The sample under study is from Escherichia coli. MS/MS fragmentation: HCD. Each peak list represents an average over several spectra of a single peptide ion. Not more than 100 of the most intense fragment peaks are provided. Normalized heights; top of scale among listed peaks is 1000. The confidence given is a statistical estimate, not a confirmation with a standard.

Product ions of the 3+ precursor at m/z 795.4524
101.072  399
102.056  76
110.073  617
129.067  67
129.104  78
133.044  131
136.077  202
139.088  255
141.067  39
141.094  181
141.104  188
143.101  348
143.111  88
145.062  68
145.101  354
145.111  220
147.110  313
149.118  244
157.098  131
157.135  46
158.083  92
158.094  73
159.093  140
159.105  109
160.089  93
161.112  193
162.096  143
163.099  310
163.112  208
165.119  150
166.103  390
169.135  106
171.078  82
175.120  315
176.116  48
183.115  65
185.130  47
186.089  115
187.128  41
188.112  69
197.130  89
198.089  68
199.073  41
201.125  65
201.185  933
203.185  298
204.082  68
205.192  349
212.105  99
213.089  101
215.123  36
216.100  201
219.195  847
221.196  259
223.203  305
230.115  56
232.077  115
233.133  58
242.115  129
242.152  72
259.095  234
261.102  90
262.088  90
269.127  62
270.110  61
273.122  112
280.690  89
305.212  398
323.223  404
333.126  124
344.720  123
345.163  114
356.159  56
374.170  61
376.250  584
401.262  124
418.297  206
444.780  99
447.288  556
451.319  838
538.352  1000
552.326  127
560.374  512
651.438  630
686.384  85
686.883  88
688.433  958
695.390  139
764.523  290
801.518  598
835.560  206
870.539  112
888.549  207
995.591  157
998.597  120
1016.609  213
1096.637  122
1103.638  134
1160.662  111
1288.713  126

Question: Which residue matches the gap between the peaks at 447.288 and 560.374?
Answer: With a residue mass of 113.084, leucine or isoleucine (L/I) matches the gap of 113.086.

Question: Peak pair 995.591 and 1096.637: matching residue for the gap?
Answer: The gap amounts to 101.046; the matching residue is threonine (T) at residue mass 101.048.

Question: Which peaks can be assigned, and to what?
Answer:
101.072  imm. Q
133.044  imm. C(cam)
273.122  int(QSG)
305.212  intact tag
333.126  int(TC[+57.0215]A)
345.163  int(C[+57.0215]AL)
374.170  int(SGQT)
376.250  b1
447.288  b2
451.319  y1
538.352  y2
560.374  b3
651.438  y3
688.433  b4
764.523  y4
801.518  b5
835.560  y5
870.539  b6-H2O
888.549  b6
995.591  y6
998.597  b7-H2O
1016.609  b7
1096.637  y7
1103.638  b8
1160.662  b9
1288.713  b10

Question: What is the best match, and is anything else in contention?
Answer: [+304.2054]-AALQISQSGQTC[+57.0215]ALLSK[+304.2054], probability 99%

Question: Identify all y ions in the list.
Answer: y1, y2, y3, y4, y5, y6 and y7.

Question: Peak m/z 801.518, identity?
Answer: m/z 801.518 is due to b5, that is, the first 5 residues (AALQI), charge 1+.

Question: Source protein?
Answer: Succinate dehydrogenase flavoprotein subunit (sdhA, P0AC41), residues 22 to 38.

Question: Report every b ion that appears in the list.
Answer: b1, b2, b3, b4, b5, b6, b7, b8, b9 and b10.